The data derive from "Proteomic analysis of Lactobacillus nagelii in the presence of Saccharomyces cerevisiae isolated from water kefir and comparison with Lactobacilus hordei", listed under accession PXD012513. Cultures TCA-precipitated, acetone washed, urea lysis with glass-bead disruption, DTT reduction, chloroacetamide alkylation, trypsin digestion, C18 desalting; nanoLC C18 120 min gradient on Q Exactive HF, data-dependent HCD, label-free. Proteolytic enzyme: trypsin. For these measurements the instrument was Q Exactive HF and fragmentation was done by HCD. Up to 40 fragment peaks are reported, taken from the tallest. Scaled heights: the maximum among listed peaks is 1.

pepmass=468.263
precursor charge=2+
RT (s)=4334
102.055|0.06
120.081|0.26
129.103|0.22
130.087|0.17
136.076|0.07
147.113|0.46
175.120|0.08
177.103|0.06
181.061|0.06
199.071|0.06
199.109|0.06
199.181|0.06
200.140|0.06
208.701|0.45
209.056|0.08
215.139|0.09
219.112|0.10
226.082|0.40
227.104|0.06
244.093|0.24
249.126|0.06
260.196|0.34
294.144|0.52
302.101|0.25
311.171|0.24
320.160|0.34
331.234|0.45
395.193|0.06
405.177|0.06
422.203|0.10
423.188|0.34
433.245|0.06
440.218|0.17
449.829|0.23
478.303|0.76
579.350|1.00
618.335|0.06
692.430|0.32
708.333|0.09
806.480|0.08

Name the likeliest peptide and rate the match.
ENITFALK [0.99]

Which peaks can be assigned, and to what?
ion	m/z
a1	102.06
immonium F	120.08
y1-H2O	129.10
y1-NH3	130.09
y1	147.11
internal IT	215.14
internal FA	219.11
b2-H2O	226.08
b2	244.09
internal TF	249.13
y2	260.20
internal TFA	320.16
y3	331.23
internal ITFA	433.25
b4-H2O	440.22
y4	478.30
y5	579.35
y6	692.43
y7	806.48

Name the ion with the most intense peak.
m/z 579.350: y5, the last 5 residues (TFALK), charge 1+.

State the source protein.
Phosphate ABC transporter ATP-binding protein (BSQ49_08565, A0A3Q8CCQ7, Liquorilactobacillus hordei), residues 121 to 128.

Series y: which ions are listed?
y1, y2, y3, y4, y5, y6 and y7.